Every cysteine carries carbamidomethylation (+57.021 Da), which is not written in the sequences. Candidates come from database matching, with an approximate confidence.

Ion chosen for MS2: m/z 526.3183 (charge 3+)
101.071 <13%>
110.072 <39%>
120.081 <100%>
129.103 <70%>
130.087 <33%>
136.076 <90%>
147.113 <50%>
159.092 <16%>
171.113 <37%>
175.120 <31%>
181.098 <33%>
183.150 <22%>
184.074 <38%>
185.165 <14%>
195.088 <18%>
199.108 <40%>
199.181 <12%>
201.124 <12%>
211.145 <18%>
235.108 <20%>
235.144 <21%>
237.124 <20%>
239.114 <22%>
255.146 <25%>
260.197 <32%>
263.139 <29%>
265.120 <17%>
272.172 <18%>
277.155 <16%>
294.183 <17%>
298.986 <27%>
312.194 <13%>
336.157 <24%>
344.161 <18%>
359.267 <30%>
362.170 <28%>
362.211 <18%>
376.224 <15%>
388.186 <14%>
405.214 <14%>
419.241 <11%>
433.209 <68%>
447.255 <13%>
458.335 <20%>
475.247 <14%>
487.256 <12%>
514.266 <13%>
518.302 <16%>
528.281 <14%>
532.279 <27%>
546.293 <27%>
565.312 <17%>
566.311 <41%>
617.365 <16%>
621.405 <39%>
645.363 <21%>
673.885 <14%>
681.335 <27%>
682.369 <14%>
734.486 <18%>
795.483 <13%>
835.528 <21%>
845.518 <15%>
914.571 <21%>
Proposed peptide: LPTYAVPTIYVVLK - 99%
PTMs: none; Molecular formula: C78H125N15O19; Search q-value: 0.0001; Source protein: Alpha-aminoadipate reductase (lys-3, Q1K933); Protein positions: 582-595; Measured neutral mass: 1575.933 Da; Order not shown by the fragments: L1-P2, Y4-A5
Fragment matches: y1-H2O (129.10), y1-NH3 (130.09), Imm-Y (136.08), y1 (147.11), a2 (183.15), b2 (211.15), y2 (260.20), b3-H2O (294.18), b3 (312.19), int(TYA) (336.16), int(PTY-H2O) (344.16), y3 (359.27), int(PTY) (362.17), int(YVV) (362.21), int(IYV) (376.22), int(PTYA) (433.21), y4 (458.34), a5 (518.30), b5-H2O (528.28), int(PTYAV) (532.28), b5 (546.29), a6 (617.37), y5 (621.41), b6 (645.36), y6 (734.49), y7 (835.53), y8-H2O (914.57)

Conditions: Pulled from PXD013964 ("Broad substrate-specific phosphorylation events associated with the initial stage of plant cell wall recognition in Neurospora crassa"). Taxon: Neurospora crassa. Conditions of this sample: strain: FGSC 2489; genotype: wild type; medium: Vogel's salts, pre-grown on 2% sucrose; treatment: D-xylose; dose: 2 mM; time: 2 minute. Peptides were generated by digestion with trypsin. Acquisition was done on Q Exactive.